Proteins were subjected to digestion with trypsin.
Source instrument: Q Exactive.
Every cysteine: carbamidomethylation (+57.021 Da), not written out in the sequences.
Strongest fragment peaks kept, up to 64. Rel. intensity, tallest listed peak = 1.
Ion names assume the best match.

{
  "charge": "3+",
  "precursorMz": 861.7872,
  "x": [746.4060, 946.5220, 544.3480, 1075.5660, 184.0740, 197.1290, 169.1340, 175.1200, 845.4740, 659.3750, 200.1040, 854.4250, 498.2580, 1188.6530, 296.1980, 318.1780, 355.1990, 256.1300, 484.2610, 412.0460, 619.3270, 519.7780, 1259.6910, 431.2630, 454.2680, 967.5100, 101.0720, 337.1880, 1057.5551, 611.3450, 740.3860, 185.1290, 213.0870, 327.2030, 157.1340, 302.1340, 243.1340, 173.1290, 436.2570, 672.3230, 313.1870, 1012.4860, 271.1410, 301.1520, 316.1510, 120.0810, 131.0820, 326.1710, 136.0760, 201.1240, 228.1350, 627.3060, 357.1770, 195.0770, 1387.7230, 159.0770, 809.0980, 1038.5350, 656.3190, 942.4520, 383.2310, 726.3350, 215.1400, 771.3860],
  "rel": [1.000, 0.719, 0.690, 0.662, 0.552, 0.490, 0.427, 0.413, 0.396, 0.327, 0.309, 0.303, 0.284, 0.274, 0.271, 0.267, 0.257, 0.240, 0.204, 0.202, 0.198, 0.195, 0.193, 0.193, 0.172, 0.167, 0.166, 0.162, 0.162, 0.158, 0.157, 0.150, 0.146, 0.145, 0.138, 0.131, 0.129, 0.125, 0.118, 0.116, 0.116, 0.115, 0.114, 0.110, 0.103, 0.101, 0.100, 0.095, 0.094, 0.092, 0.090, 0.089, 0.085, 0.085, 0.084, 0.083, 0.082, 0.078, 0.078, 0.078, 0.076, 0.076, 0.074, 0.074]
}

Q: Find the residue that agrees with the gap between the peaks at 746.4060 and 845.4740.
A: Subtraction gives 99.0680, which matches the residue mass of valine (V) (99.0684).

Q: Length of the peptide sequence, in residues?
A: It has 24 residues.

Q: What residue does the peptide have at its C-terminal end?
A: Arginine (R).

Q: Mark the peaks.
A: 175.1200 y1 +R, 318.1780 y2 +E[+14.0157], 431.2630 y3 +L, 544.3480 y4 +L, 659.3750 y5 +D, 746.4060 y6 +S, 845.4740 y7 +V, 946.5220 y8 +T, 1075.5660 y9 +E, 1188.6530 y10 +L, 1259.6910 y11 +A, 809.0980 y22^3, 159.0770 b2 +SA, 256.1300 b3 +P, 355.1990 b4 +V, 454.2680 b5 +V, 301.1520 y2-NH3, 1057.5551 y9-H2O, 337.1880 b4-H2O, 436.2570 b5-H2O, 131.0820 a2, 228.1350 a3, 327.2030 a4, 157.1340 int LA-CO, 169.1340 int PV-CO, 173.1290 int TV-CO, 185.1290 int LA, 197.1290 int PV, 200.1040 int AQ, 201.1240 int TV, 215.1400 int IE-CO, 243.1340 int IE, 271.1410 int AQA, 296.1980 int PVV, 302.1340 int VSD, 313.1870 int LAQ, 316.1510 int SDI, 357.1770 int IEN, 383.2310 int PVVS, 498.2580 int PVVSD, 611.3450 int PVVSDI, 101.0720 immonium Q

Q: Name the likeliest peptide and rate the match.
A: SAPVVSDIENLAQALETVSDLLE[+14.0157]R [0.90]